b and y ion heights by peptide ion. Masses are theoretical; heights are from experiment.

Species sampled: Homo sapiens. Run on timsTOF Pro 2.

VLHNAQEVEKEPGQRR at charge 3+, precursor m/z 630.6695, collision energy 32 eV
350.219 (50)[b_3] 549.804 (80)[y_9²⁺] 678.355 (84)[y_11²⁺] 770.895 (100)[y_13²⁺] 839.424 (59)[y_14²⁺] 870.490 (33)[y_7] 891.468 (58)[b_8] 1277.648 (36)[b_11]

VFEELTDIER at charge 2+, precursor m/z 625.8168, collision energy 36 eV
304.162 (27)[y_2] 376.187 (32)[b_3] 417.246 (37)[y_3] 532.273 (37)[y_4] 633.320 (83)[y_5] 719.361 (34)[b_6] 746.404 (39)[y_6] 834.388 (11)[b_7] 875.447 (100)[y_7] 1004.490 (88)[y_8]
1151.558 (27)[y_9]

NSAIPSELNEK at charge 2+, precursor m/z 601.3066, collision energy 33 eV
273.119 (22)[b_3] 386.203 (29)[b_4] 503.282 (21)[y_4] 699.331 (8)[b_7] 719.357 (20)[y_6] 816.410 (100)[y_7] 929.494 (31)[y_8] 1000.531 (26)[y_9] 1087.563 (8)[y_10]

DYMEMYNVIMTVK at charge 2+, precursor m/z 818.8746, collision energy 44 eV
279.098 (42)[b_2] 347.229 (33)[y_3] 410.138 (58)[b_3] 478.269 (37)[y_4] 539.181 (100)[b_4] 591.353 (29)[y_5] 670.221 (26)[b_5] 690.422 (38)[y_6] 804.465 (31)[y_7] 833.284 (31)[b_6]
947.327 (42)[b_7] 967.528 (76)[y_8] 1046.396 (40)[b_8] 1098.569 (37)[y_9] 1227.611 (42)[y_10] 1358.652 (27)[y_11]

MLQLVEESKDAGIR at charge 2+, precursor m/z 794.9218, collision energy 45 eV
245.132 (39)[b_2] 373.190 (7)[b_3] 416.262 (55)[y_4] 486.274 (35)[b_4] 531.289 (40)[y_5] 585.343 (59)[b_5] 659.383 (58)[y_6] 714.385 (60)[b_6] 746.416 (37)[y_7] 875.458 (98)[y_8]
1004.501 (95)[y_9] 1103.569 (56)[y_10] 1216.653 (100)[y_11] 1344.712 (7)[y_12]

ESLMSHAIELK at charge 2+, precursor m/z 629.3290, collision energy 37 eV
217.082 (60)[b_2] 260.197 (42)[y_2] 330.166 (31)[b_3] 389.239 (100)[y_3] 461.206 (48)[b_4] 502.324 (48)[y_4] 548.238 (39)[b_5] 573.361 (41)[y_5] 685.297 (55)[b_6] 710.420 (37)[y_6]
756.334 (39)[b_7] 797.452 (88)[y_7] 869.419 (46)[b_8] 928.492 (67)[y_8] 998.461 (41)[b_9] 1041.576 (38)[y_9] 1111.545 (31)[b_10] 1128.608 (33)[y_10]